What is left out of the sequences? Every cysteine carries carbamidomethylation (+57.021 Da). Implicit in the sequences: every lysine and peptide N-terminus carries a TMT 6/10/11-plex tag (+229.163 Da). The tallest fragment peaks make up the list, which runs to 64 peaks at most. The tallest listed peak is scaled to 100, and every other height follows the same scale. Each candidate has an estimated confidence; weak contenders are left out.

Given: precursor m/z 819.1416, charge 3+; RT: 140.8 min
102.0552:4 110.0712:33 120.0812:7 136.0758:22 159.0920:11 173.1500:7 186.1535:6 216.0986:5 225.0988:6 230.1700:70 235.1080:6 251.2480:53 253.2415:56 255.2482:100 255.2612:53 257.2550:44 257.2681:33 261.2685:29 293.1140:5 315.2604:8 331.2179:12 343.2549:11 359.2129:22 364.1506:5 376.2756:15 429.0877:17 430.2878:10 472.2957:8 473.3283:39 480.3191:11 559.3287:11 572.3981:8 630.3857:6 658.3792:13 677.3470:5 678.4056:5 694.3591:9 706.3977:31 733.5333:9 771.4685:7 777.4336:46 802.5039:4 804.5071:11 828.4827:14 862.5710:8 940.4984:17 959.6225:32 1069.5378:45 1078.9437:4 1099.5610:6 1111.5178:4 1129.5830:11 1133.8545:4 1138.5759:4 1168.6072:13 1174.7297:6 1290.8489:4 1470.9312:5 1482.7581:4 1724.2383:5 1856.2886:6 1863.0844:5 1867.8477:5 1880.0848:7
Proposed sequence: EISFAYEVLTNPEKK (99%)
Molecular formula: C105[13C]12H186N21[15N]3O32
Precursor mass error: +2.1 ppm
Cleavages seen: 13 of 14
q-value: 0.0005
Source protein: DnaJ homolog subfamily A member 2 (A0A3Q2DQ59)
Location: 49-63
Protein's organism: Cyprinodon variegatus
Order not shown by the fragments: T10-N11
Ions assigned:
102.0552 4 imm(E)
110.0712 33 unknown
120.0812 7 imm(F)
136.0758 22 imm(Y)
159.0920 11 unknown
173.1500 7 unknown
186.1535 6 unknown
216.0986 5 unknown
225.0988 6 unknown
230.1700 70 whole tag
235.1080 6 unknown
251.2480 53 unknown
253.2415 56 unknown
255.2482 100 unknown
255.2612 53 unknown
257.2550 44 unknown
257.2681 33 unknown
261.2685 29 unknown
293.1140 5 unknown
315.2604 8 unknown
331.2179 12 a(1)
343.2549 11 unknown
359.2129 22 b(1)
364.1506 5 int AYE
376.2756 15 y(1)
429.0877 17 unknown
430.2878 10 unknown
472.2957 8 b(2)
473.3283 39 unknown
480.3191 11 y(4)²⁺
559.3287 11 b(3)
572.3981 8 unknown
630.3857 6 unknown
658.3792 13 unknown
677.3470 5 unknown
678.4056 5 a(4)
694.3591 9 unknown
706.3977 31 b(4)
733.5333 9 y(2)
771.4685 7 unknown
777.4336 46 b(5)
802.5039 4 unknown
804.5071 11 unknown
828.4827 14 unknown
862.5710 8 y(3)
940.4984 17 b(6)
959.6225 32 y(4)
1069.5378 45 b(7)
1078.9437 4 unknown
1099.5610 6 unknown
1111.5178 4 unknown
1129.5830 11 unknown
1133.8545 4 unknown
1138.5759 4 unknown
1168.6072 13 b(8)
1174.7297 6 y(6)
1290.8489 4 unknown
1470.9312 5 unknown
1482.7581 4 unknown
1724.2383 5 unknown
1856.2886 6 unknown
1863.0844 5 unknown
1867.8477 5 unknown
1880.0848 7 unknown

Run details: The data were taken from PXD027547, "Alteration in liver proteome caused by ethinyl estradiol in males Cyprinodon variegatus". Taxon: Cyprinodon variegatus. The sample: run type: fraction series; material: liver; sex: male; TMT mix: 5 ethinyl estradiol 100 ng/L pools and 5 solvent control (DMSO) pools; time: 7 days exposure. Digest: trypsin. Instrument | LTQ Orbitrap Elite.